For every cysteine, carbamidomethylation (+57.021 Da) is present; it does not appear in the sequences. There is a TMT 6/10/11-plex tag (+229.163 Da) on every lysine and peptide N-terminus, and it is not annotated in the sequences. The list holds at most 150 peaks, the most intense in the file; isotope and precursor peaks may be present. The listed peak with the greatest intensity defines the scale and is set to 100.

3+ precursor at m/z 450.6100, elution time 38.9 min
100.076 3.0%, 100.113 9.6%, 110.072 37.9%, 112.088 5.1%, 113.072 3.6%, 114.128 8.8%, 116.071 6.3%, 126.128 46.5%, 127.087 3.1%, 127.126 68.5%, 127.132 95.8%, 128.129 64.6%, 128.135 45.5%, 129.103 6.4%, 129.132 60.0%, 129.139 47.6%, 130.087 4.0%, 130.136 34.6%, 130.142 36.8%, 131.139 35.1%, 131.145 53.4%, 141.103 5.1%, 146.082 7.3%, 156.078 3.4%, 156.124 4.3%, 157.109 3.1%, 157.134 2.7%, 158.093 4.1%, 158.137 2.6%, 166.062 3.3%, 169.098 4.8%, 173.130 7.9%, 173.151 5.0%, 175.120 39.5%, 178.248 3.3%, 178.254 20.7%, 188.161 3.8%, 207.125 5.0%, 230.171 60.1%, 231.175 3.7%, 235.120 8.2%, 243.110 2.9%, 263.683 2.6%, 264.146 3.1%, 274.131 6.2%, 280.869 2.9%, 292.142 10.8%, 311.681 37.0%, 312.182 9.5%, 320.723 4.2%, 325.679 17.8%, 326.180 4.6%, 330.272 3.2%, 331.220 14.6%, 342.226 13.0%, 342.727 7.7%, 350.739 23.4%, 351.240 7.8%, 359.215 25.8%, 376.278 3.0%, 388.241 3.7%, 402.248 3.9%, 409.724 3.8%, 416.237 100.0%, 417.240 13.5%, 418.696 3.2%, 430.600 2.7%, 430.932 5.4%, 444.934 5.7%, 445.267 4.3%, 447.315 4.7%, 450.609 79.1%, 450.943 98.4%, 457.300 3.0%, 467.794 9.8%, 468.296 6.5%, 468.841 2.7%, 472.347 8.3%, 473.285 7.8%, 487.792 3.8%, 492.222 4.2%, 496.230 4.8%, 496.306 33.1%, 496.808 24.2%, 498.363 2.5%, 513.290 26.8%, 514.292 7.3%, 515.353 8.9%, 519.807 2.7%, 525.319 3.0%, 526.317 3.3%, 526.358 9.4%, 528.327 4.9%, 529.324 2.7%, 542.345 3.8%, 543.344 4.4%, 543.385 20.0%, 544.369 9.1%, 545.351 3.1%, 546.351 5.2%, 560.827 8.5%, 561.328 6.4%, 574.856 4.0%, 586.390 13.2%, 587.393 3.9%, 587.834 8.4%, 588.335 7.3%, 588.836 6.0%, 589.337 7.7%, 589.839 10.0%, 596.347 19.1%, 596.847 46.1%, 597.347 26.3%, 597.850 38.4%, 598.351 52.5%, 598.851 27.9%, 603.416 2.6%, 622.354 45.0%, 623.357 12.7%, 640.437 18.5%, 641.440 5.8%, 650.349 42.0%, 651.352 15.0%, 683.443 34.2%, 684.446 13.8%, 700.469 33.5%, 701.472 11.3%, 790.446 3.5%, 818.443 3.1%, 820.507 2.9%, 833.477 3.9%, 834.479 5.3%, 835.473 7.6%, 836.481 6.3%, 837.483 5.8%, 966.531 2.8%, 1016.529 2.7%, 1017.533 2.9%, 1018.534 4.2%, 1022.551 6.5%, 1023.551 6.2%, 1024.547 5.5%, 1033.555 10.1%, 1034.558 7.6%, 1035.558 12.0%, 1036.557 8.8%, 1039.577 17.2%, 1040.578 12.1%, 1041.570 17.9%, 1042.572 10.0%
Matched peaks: 175.12 y1; 603.42 y3; 700.47 y4; 350.74 y4++; 467.79 y6++; 496.31 y7++; 359.22 b1; 416.24 b2; 513.29 b3; 650.35 b4; 325.68 b4++; 818.44 b6; 409.72 b6++; 157.11 y1-H2O; 158.09 y1-NH3; 515.35 y2-NH3; 586.39 y3-NH3; 683.44 y4-NH3; 342.23 y4-NH3++; 820.51 y5-NH3; 487.79 y7-NH3++; 331.22 a1; 388.24 a2; 622.35 a4; 790.45 a6; 444.93 parent-NH3+++; 450.61 parent+++; 141.10 PA-CO internal; 169.10 PA internal; 207.13 PH-CO internal; 235.12 PH internal; 292.14 GPH internal; 526.36 PAK internal; 110.07 imm. H; 112.09 imm. R-NH3; 230.17 cleaved tag; 126.13 tag reporter; 127.13 tag reporter; 127.13 tag reporter; 128.13 tag reporter; 128.14 tag reporter; 129.13 tag reporter; 129.14 tag reporter; 130.14 tag reporter; 130.14 tag reporter; 131.14 tag reporter; 131.15 tag reporter; 231.18 cleaved tag iso1; 326.18 b4++ iso1; 342.73 y4-NH3++ iso1; 351.24 y4++ iso1; 417.24 b2 iso1; 445.27 parent-NH3+++ iso1; 450.94 parent+++ iso1; 468.30 y6++ iso1; 496.81 y7++ iso1; 514.29 b3 iso1; 587.39 y3-NH3 iso1; 623.36 a4 iso1; 651.35 b4 iso1; 684.45 y4-NH3 iso1; 701.47 y4 iso1
Rank 1: EGPHPAKR
Assignment confidence: almost certain
Mods: only the fixed ones
Cleavages seen: 7 of 7
Protein match: Ribosomal RNA small subunit methyltransferase H (rsmH, B8FT64)
Protein's organism: Desulfitobacterium hafniense
Observed mass: 1348.808 Da
Order not fixed by the main ion series: none

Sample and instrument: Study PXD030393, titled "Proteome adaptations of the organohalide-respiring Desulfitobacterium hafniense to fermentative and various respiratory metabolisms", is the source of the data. The sample originates from Desulfitobacterium hafniense DCB-2. Peptides were generated by digestion with trypsin. Recorded with HCD fragmentation (instrument: Orbitrap Fusion Lumos).